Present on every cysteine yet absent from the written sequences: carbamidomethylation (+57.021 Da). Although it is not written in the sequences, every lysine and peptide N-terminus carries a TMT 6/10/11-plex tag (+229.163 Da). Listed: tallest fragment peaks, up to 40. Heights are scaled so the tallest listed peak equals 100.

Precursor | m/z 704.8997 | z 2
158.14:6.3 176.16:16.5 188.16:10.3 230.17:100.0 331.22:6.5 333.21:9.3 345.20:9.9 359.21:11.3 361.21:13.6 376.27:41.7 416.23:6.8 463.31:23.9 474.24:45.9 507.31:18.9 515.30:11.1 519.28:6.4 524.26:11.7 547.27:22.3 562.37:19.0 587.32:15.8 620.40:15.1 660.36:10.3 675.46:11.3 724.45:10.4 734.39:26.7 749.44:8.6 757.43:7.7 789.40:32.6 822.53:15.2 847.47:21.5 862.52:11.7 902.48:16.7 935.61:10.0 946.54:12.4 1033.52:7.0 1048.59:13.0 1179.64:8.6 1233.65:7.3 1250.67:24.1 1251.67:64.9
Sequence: MGELEIMK [99%]
Calculated monoisotopic mass: 1407.7871 Da | Bonds covered: 6 of 7 | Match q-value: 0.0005 | From protein: Obg-like ATPase 1 (NEMVEDRAFT_v1g164749, A7S018) | Protein's organism: Nematostella vectensis
Peak annotations: whole tag at 230.17; a1 at 333.21; b1 at 361.21; y1 at 376.27; y2 at 507.31; a3 at 519.28; b3 at 547.27; y3 at 620.40; b4 at 660.36; y4 at 749.44; b5 at 789.40; y5 at 862.52; b6 at 902.48; b7 at 1033.52; y7 at 1048.59

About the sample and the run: The analysed material came from Nematostella vectensis. Proteins were subjected to digestion with trypsin. Which instrument? Q Exactive.